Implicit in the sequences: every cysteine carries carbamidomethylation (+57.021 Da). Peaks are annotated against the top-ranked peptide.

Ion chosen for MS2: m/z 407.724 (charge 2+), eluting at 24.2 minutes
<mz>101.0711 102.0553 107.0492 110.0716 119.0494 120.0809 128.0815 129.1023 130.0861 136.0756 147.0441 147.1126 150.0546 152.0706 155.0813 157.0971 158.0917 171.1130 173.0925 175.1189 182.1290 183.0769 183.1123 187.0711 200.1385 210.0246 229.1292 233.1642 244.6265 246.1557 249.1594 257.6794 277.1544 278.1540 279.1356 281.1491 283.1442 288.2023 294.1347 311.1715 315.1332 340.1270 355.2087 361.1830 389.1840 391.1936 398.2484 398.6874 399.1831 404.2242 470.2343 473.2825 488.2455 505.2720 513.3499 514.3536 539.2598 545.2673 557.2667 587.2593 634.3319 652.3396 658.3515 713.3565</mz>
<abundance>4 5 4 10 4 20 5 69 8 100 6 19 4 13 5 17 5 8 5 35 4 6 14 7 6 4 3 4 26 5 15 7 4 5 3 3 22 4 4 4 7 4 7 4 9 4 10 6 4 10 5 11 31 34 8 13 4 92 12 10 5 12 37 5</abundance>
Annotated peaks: {"y1 +R": 175.1189, "y3 +TD": 391.1936, "y4 +P": 488.2455, "y4^2": 244.6265, "y5 +G": 545.2673, "y6 +I": 658.3515, "b2 +GV": 157.0971, "y1-NH3": 158.0917, "y4-H2O": 470.2343, "a2": 129.1023}
Possible identities:
1. GVIGPTDR | 99%
Modified residues: none | Calculated mass: 813.4345 Da | Backbone bonds with an ion: 5 of 7 | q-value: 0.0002 | Neutral mass: 813.433 Da

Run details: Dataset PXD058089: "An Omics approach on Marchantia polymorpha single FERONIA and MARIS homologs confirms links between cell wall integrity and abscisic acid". Organism: Marchantia polymorpha. Peptides were generated by digestion with trypsin. The measurements used Q Exactive Plus as the mass spectrometer and HCD for fragmentation.